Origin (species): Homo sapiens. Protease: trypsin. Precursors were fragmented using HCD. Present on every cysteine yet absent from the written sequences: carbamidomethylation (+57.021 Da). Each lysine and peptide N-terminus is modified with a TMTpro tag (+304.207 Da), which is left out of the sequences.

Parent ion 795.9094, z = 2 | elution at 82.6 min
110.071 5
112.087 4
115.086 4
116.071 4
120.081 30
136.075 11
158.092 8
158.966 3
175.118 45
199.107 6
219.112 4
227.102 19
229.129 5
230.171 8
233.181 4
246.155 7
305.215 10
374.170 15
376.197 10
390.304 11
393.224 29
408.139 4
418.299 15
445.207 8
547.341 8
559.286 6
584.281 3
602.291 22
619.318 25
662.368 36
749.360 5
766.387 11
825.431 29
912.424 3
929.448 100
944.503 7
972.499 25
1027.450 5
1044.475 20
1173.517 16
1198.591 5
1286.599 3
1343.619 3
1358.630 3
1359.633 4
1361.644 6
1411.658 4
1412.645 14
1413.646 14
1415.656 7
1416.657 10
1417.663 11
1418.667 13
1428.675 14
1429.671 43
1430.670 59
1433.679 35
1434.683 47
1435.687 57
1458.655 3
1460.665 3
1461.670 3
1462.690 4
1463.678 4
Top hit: IEDYFPEFAR
Conf.: 99%
Modifications: only the fixed ones; Chemical formula: C69[13C]7H108N14[15N]2O21; Mass error: -0.5 ppm; Backbone bonds with an ion: 8 of 9; Protein match: Guanine nucleotide-binding protein G(s) subunit alpha isoforms short (GNAS, P63092); Position in protein: 308-317; Neutral mass: 1589.804 Da
Fragment assignments: 175.12 -> y1, 246.16 -> y2, 393.22 -> y3, 619.32 -> y5, 766.39 -> y6, 929.45 -> y7, 1044.48 -> y8, 1173.52 -> y9, 418.30 -> b1, 547.34 -> b2, 662.37 -> b3, 825.43 -> b4, 972.50 -> b5, 1198.59 -> b7, 158.09 -> y1-NH3, 229.13 -> y2-NH3, 376.20 -> y3-NH3, 602.29 -> y5-NH3, 749.36 -> y6-NH3, 912.42 -> y7-NH3, 1027.45 -> y8-NH3, 390.30 -> a1, 944.50 -> a5, 199.11 -> int PE-CO, 219.11 -> int FA, 227.10 -> int PE, 374.17 -> int FPE, 408.14 -> int EDY, 445.21 -> int PEFA, 112.09 -> R-NH3 immonium, 120.08 -> F immonium, 136.08 -> Y immonium, 305.22 -> whole tag